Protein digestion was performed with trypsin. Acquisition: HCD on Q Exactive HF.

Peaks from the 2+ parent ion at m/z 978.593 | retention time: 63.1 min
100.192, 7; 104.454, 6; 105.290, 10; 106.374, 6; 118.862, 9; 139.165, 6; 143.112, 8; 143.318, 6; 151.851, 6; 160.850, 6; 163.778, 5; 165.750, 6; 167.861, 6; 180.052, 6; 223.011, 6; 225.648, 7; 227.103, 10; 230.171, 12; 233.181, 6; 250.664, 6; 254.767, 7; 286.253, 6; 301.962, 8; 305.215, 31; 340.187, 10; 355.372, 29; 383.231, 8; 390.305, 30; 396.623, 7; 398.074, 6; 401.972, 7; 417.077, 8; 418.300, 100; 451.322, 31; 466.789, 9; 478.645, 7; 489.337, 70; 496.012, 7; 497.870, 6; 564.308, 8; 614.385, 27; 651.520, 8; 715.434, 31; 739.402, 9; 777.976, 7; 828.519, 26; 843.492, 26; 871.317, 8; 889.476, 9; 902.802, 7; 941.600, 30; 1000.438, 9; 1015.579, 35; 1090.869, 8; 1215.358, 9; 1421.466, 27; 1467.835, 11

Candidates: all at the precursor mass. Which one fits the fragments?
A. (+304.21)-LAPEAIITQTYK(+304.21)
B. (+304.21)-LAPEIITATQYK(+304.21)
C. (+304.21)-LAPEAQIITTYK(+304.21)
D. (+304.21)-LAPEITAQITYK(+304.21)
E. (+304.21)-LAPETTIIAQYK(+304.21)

Candidate B, (+304.21)-LAPEIITATQYK(+304.21). Matches among the b and y ions: 7 for A, 10 for B, 6 for C, 7 for D and 6 for E.

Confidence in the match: 0.99
Explained peaks: 451.322 = y1 | 614.385 = y2 | 843.492 = y4 | 1015.579 = y6 | 1467.835 = y10 | 418.300 = b1 | 489.337 = b2 | 715.434 = b4 | 828.519 = b5 | 941.600 = b6 | 390.305 = a1 | 227.103 = int. PE | 340.187 = int. PEI | 305.215 = cleaved tag